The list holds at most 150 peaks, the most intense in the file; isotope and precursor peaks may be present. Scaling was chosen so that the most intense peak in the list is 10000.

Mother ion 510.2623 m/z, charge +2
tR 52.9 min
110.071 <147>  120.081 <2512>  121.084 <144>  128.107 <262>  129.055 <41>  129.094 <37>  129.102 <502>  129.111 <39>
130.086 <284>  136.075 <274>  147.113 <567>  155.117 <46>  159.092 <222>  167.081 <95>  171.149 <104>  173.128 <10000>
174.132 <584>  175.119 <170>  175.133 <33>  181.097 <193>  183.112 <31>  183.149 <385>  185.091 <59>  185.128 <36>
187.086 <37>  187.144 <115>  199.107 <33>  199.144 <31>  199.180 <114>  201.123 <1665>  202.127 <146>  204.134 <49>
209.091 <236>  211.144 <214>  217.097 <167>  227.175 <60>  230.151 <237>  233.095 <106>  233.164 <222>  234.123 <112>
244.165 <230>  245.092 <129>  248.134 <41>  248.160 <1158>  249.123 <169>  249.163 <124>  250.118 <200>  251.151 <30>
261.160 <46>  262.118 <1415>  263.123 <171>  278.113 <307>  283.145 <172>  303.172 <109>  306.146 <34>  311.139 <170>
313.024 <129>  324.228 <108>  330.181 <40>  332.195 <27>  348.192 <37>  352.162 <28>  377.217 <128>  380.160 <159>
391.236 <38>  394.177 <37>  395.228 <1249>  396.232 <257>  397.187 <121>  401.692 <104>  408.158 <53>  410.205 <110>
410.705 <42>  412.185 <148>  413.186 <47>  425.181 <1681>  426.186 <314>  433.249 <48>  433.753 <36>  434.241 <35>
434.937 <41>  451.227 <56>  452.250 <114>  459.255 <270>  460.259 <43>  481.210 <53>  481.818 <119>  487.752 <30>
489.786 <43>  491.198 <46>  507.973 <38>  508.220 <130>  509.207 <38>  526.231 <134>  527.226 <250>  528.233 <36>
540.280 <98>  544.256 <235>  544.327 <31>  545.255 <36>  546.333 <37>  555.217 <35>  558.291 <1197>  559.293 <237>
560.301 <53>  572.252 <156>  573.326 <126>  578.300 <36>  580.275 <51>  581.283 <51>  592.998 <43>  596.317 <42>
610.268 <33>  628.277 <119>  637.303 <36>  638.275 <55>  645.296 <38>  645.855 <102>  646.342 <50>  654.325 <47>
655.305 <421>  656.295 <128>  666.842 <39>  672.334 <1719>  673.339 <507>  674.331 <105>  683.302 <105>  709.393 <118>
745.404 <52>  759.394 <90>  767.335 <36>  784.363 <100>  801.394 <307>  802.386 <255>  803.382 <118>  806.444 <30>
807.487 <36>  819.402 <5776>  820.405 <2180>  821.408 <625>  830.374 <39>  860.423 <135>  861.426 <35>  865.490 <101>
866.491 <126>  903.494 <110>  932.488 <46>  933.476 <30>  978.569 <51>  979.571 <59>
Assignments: 147.113 y1, 248.160 y2, 395.228 y3, 558.291 y4, 672.334 y5, 819.402 y6, 410.205 y6++, 932.488 y7, 201.123 b2, 348.192 b3, 129.102 y1-H2O, 130.086 y1-NH3, 230.151 y2-H2O, 377.217 y3-H2O, 540.280 y4-H2O, 654.325 y5-H2O, 655.305 y5-NH3, 801.394 y6-H2O, 401.692 y6-NH3++, 183.112 b2-H2O, 330.181 b3-H2O, 173.128 a2, 233.164 internal-LF-CO, 234.123 internal-FN-CO, 249.123 internal-FT, 250.118 internal-NY-CO, 261.160 internal-LF, 262.118 internal-FN, 278.113 internal-NY, 283.145 internal-YF-CO, 311.139 internal-YF, 394.177 internal-YFT-H2O, 412.185 internal-YFT, 425.181 internal-FNY, 526.231 internal-NYFT, 572.252 internal-FNYF, 120.081 imm. F, 136.075 imm. Y, 121.084 imm. F M+1, 174.132 a2 M+1, 202.127 b2 M+1, 249.163 y2 M+1, 263.123 internal-FN M+1, 396.232 y3 M+1, 410.705 y6++ M+1, 413.186 internal-YFT M+1, 426.186 internal-FNY M+1, 559.293 y4 M+1, 560.301 y4 M+2, 673.339 y5 M+1, 820.405 y6 M+1, 821.408 y6 M+2
Call: SLFNYFTK
How sure: 0.99
Alternatives: none in contention
Calculated mass: 1018.5124 Da | Precursor error: -2.3 ppm | Share of listed intensity explained: 82% | Protein: Splicing factor 3A subunit 1 (SF3A1, Q15459) | Protein positions: 203-210 | Taxon: Homo sapiens | Measured neutral mass: 1018.510 Da

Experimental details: Sampled organism(s): Homo sapiens. The data were collected using HCD fragmentation.